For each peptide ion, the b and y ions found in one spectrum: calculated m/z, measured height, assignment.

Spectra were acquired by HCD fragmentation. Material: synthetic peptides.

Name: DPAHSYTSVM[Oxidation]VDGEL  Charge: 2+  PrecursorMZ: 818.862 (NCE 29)
1376.579 : 150 <b13+>
1319.557 : 200 <b12+>
1204.530 : 559 <b11+>
1105.462 : 999 <b10+>
958.427 : 599 <b9+>
859.358 : 220 <b8+>
772.326 : 300 <b7+>
688.793 : 90 <b13++>
679.297 : 170 <y6+>
671.278 : 310 <b6+>
660.282 : 80 <b12++>
602.769 : 80 <b11++>
553.235 : 629 <b10++>
532.261 : 140 <y5+>
508.215 : 230 <b5+>
479.717 : 230 <b9++>
433.193 : 140 <y4+>
421.183 : 290 <b4+>
318.166 : 90 <y3+>
261.145 : 70 <y2+>
132.102 : 180 <y1+>

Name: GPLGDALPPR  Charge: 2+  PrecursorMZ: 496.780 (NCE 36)
838.478 : 450 <y8+>
725.394 : 999 <y7+>
668.373 : 240 <y6+>
553.346 : 529 <y5+>
482.309 : 170 <y4+>
468.269 : 10 <y9++>
440.214 : 40 <b5+>
369.224 : 539 <y3+>
325.187 : 50 <b4+>
272.172 : 70 <y2+>
268.166 : 90 <b3+>
175.119 : 230 <y1+>
155.081 : 649 <b2+>

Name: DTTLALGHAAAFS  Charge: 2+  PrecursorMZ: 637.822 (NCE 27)
1169.595 : 60 <b12+>
1058.563 : 60 <y11+>
1022.527 : 999 <b11+>
957.515 : 130 <y10+>
951.489 : 350 <b10+>
880.452 : 90 <b9+>
844.431 : 390 <y9+>
809.415 : 60 <b8+>
773.394 : 230 <y8+>
660.310 : 250 <y7+>
615.335 : 50 <b6+>
603.289 : 40 <y6+>
585.301 : 40 <b12++>
580.309 : 10 <y12++>
529.785 : 10 <y11++>
511.767 : 120 <b11++>
502.251 : 180 <b5+>
476.248 : 90 <b10++>
466.230 : 50 <y5+>
440.730 : 40 <b9++>
431.214 : 110 <b4+>
395.193 : 30 <y4+>
324.155 : 50 <y3+>
318.130 : 130 <b3+>
253.118 : 519 <y2+>
217.082 : 100 <b2+>
106.050 : 120 <y1+>

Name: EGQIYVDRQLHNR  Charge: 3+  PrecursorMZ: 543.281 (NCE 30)
749.897 : 999 <y12++>
721.387 : 812 <y11++>
667.363 : 187 <y5+>
657.357 : 187 <y10++>
600.815 : 437 <y9++>
519.284 : 250 <y8++>
469.749 : 125 <y7++>
334.185 : 125 <y5++>
187.071 : 687 <b2+>

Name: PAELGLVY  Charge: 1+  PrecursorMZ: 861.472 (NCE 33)
680.398 : 230 <b7+>
581.329 : 779 <b6+>
564.339 : 10 <y5+>
468.245 : 589 <b5+>
411.224 : 410 <b4+>
298.140 : 999 <b3+>
281.150 : 50 <y2+>
169.097 : 240 <b2+>

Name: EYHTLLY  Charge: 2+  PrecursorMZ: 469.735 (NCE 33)
757.388 : 60 <b6+>
644.304 : 220 <b5+>
531.220 : 360 <b4+>
430.172 : 250 <b3+>
295.165 : 90 <y2+>
293.113 : 20 <b2+>
182.081 : 999 <y1+>

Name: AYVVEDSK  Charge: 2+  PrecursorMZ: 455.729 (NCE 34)
839.415 : 61 <y7+>
676.351 : 999 <y6+>
577.283 : 848 <y5+>
478.214 : 484 <y4+>
349.172 : 394 <y3+>
334.176 : 61 <b3+>
235.108 : 651 <b2+>
234.145 : 787 <y2+>
147.113 : 166 <y1+>

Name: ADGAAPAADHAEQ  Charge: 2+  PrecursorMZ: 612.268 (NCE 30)
1077.460 : 20 <b12+>
909.406 : 60 <y9+>
838.369 : 999 <y8+>
741.316 : 40 <y7+>
670.279 : 50 <y6+>
599.242 : 40 <y5+>
484.215 : 80 <y4+>
455.207 : 20 <y9++>
419.688 : 290 <y8++>
386.167 : 180 <b5+>
315.130 : 340 <b4+>
244.093 : 180 <b3+>
187.071 : 10 <b2+>
147.076 : 70 <y1+>

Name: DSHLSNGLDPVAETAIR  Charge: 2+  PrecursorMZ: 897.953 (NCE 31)
1455.780 : 150 <y14+>
1342.696 : 460 <y13+>
1255.664 : 160 <y12+>
1206.575 : 10 <b12+>
1141.621 : 220 <y11+>
1135.538 : 30 <b11+>
1084.600 : 70 <y10+>
971.516 : 240 <y9+>
939.417 : 180 <b9+>
856.489 : 999 <y8+>
840.439 : 70 <y16++>
824.390 : 90 <b8+>
796.923 : 120 <y15++>
711.306 : 70 <b7+>
660.367 : 90 <y6+>
654.284 : 60 <b6+>
589.330 : 50 <y5+>
540.241 : 130 <b5+>
460.288 : 90 <y4+>
453.209 : 330 <b4+>
359.240 : 10 <y3+>
340.125 : 629 <b3+>
288.203 : 10 <y2+>
175.119 : 80 <y1+>

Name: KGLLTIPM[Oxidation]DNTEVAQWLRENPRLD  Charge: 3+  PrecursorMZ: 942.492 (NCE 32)
1349.187 : 34 <y23++>
1264.134 : 51 <y21++>
1207.592 : 152 <y20++>
1157.068 : 119 <y19++>
1100.526 : 999 <y18++>
1052.000 : 34 <y17++>
978.482 : 102 <y16++>
920.969 : 372 <y15++>
863.947 : 51 <y14++>
814.422 : 17 <b15++>
813.423 : 51 <y13++>
748.902 : 102 <y12++>
743.368 : 34 <y6+>
699.368 : 34 <y11++>
626.424 : 576 <b6+>
614.326 : 102 <y5+>
513.340 : 305 <b5+>
500.283 : 119 <y4+>
412.292 : 372 <b4+>
299.208 : 271 <b3+>
186.124 : 68 <b2+>

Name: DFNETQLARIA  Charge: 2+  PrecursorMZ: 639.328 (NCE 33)
1075.517 : 60 <b9+>
1015.553 : 350 <y9+>
901.510 : 300 <y8+>
848.378 : 20 <b7+>
772.468 : 869 <y7+>
735.294 : 10 <b6+>
671.420 : 589 <y6+>
607.236 : 60 <b5+>
543.361 : 709 <y5+>
538.262 : 20 <b9++>
506.188 : 160 <b4+>
430.277 : 999 <y4+>
386.737 : 20 <y7++>
377.146 : 410 <b3+>
359.240 : 719 <y3+>
263.103 : 739 <b2+>
203.139 : 210 <y2+>

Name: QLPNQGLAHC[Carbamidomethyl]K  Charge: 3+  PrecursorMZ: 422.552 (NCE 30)
927.447 : 330 <y8+>
813.404 : 138 <y7+>
685.345 : 670 <y6+>
638.326 : 32 <b6+>
628.324 : 202 <y5+>
581.304 : 53 <b5+>
569.295 : 21 <y10++>
515.240 : 786 <y4+>
512.753 : 999 <y9++>
464.227 : 266 <y8++>
453.246 : 42 <b4+>
444.202 : 542 <y3+>
407.205 : 53 <y7++>
343.176 : 96 <y6++>
339.203 : 21 <b3+>
314.665 : 64 <y5++>
307.143 : 670 <y2+>
258.123 : 138 <y4++>
242.150 : 149 <b2+>
222.605 : 106 <y3++>
147.113 : 74 <y1+>

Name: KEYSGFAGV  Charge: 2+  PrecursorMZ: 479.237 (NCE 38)
840.389 : 34 <b8+>
783.367 : 46 <b7+>
712.330 : 367 <b6+>
565.262 : 287 <b5+>
537.267 : 23 <y6+>
421.208 : 80 <b3+>
393.213 : 34 <y4+>
258.145 : 126 <b2+>
246.145 : 69 <y3+>
175.108 : 999 <y2+>
118.086 : 850 <y1+>